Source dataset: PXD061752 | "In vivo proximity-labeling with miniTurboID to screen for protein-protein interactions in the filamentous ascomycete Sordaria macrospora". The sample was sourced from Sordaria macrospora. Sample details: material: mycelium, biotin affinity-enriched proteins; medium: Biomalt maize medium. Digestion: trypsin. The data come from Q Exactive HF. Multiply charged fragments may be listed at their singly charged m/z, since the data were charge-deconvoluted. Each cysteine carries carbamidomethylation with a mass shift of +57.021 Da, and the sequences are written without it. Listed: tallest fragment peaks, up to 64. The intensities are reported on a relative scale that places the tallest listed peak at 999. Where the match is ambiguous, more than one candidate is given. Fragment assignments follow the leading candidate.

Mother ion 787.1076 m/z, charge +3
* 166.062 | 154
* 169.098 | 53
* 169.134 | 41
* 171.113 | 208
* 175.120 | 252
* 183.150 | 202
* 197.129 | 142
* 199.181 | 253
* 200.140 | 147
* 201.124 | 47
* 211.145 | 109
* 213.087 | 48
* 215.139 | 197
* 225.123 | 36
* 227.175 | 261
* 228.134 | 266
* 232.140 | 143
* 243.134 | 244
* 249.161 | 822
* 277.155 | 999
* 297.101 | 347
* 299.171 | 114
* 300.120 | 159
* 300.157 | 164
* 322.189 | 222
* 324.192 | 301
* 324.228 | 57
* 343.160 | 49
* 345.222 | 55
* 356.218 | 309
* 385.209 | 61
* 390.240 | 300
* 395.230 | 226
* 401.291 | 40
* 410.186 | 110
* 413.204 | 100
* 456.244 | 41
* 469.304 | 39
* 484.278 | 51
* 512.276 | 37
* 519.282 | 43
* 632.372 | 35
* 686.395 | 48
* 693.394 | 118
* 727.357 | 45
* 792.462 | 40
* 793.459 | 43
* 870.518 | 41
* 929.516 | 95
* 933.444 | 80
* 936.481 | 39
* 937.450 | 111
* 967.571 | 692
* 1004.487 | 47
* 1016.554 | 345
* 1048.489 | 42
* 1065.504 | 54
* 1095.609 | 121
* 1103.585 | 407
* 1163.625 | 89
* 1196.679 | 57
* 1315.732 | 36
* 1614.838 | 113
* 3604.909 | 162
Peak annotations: y_1 175.120, a_2 249.161, b_2 277.155, internal PDS 300.120, internal LLE 356.218, b_3 390.240, y_3 401.291, internal LPDS 413.204, internal LLEL 469.304, internal PDSLV 512.276, internal YLLE 519.282, b_5 632.372, y_5 693.394, y_6 792.462, y_7 929.516, y_8 1016.554, y_9 1103.585, y_11 1315.732, y_14 1614.838
What it could be:
1. LYLLELPDSLVSSHVYEIIR: 0.90
Modified residues: none
Elemental formula: C110H175N25O32
Precursor mass error: +7.4 ppm
Bonds covered: 12 of 19
Protein match: Rho-GTPase-activating protein 8 (SMACR_06590, A0A8S9A0T3)
Location: 554-573
Species: Sordaria macrospora